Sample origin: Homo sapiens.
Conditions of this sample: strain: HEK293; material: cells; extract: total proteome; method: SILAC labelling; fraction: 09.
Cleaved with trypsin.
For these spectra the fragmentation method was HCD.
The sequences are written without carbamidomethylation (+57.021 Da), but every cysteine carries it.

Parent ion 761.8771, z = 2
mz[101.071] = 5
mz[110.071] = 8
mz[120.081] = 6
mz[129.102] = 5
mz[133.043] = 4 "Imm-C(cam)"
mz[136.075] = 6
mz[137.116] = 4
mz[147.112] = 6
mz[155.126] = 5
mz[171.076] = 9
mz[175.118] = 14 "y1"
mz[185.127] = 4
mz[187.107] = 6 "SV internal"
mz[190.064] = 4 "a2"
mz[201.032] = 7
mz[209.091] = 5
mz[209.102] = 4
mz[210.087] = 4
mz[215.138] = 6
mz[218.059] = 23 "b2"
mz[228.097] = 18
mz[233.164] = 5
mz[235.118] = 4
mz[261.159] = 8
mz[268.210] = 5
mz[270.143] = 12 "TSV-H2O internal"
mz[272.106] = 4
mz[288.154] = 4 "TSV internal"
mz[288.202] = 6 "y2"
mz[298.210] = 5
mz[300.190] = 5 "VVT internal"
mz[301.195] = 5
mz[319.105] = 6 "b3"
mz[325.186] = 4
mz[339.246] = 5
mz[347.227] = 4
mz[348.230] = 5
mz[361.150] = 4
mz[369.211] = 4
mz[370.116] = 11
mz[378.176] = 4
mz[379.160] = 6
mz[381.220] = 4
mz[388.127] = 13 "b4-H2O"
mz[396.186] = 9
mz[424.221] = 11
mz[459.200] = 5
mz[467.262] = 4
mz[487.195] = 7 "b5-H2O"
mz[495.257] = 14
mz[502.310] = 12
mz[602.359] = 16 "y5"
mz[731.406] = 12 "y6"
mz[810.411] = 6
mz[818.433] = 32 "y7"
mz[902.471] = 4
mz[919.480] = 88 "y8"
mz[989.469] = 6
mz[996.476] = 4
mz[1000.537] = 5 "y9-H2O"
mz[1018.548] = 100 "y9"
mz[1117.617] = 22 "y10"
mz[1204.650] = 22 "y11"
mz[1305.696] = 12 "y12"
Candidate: GCTSVVTSESNIIR
Confidence: 99%
Mods: only the fixed ones; Monoisotopic mass: 1521.7457 Da; Error: -4.0 ppm; Backbone bonds with an ion: 10 of 13; Protein: Zinc finger protein 292 (ZNF292, O60281); Residues: 2392-2405; Species: Homo sapiens; Precursor neutral mass: 1521.740 Da